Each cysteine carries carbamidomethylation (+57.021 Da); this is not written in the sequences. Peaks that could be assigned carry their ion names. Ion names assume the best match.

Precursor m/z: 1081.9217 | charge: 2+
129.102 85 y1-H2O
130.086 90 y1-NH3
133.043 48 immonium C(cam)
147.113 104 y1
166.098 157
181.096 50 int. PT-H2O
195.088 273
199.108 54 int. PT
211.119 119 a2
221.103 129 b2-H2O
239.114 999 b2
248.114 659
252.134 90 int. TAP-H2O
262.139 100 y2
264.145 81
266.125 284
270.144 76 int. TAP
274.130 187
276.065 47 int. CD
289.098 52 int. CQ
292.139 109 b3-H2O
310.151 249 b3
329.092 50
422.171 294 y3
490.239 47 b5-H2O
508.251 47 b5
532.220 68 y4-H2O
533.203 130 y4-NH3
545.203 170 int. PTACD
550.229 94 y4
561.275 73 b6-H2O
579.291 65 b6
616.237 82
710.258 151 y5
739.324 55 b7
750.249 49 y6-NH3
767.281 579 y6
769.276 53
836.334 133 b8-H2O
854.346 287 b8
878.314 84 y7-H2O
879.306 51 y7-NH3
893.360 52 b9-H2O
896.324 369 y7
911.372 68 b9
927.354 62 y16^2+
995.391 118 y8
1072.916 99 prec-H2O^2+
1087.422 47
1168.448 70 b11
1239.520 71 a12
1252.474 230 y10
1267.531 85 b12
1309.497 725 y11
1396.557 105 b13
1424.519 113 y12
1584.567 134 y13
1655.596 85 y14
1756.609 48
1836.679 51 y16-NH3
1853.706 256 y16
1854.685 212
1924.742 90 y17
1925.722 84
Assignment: HTAPTACDGPCVEGCQCDK
Reliability: confident
Other candidates: none found
Modifications: only the fixed ones; Molecular formula: C83H131N27O33S4; Calculated mass: 2161.8285 Da; Precursor error: +0.1 ppm; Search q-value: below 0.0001; Source protein: Mucin-2 (Fcgbpl1, E9PVG8); Residues: 1552-1570; Species: Mus musculus; Observed mass: 2161.829 Da; Order not shown by the fragments: H1-T2, P4-T5, P10-C11

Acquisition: The material is from Mus musculus. Experimental condition: material: prostate; treatment: untreated; time: 8 weeks. Protein cleavage by trypsin. Instrument: Q Exactive (fragmentation by HCD).